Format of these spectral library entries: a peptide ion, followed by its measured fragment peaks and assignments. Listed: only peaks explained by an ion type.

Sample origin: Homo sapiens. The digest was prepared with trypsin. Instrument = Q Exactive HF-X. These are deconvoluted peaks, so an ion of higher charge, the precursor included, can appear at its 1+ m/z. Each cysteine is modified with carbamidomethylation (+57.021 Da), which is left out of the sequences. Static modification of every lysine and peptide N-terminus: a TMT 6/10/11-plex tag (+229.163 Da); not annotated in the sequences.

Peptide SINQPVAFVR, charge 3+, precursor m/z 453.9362
101.071	25	imm(Q)
120.081	32	imm(F)
158.093	9	y1-NH3
175.119	47	y1
230.170	95	tag ion
257.161	18	y2-NH3
268.166	16	int PVA
274.188	7	y2
289.208	11	a1
317.202	49	b1
402.292	21	a2
404.229	9	y3-NH3
415.234	9	int PVAF
421.256	26	y3
430.287	100	b2
492.293	89	y4
516.334	14	a3
544.330	74	b3
591.362	36	y5
644.393	15	a4
655.363	15	b4-NH3
672.389	38	b4
688.414	76	y6
Estimated confidence: very strong, 99%

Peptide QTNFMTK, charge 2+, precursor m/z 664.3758
230.170	100	tag ion
330.233	13	a1
358.228	21	b1
376.275	43	y1
431.281	2	a2
459.276	7	b2
459.312	3	y2-H2O
477.323	14	y2
545.323	2	a3
573.320	10	b3
608.364	12	y3
655.861	11	precursor-NH3^2
692.393	7	a4
720.388	13	b4
737.422	5	y4-H2O
755.432	8	y4
823.435	3	a5
851.431	11	b5
852.449	12	y5-NH3
869.476	7	y5
952.471	4	b6
970.528	13	y6
Estimated confidence: very strong, 99%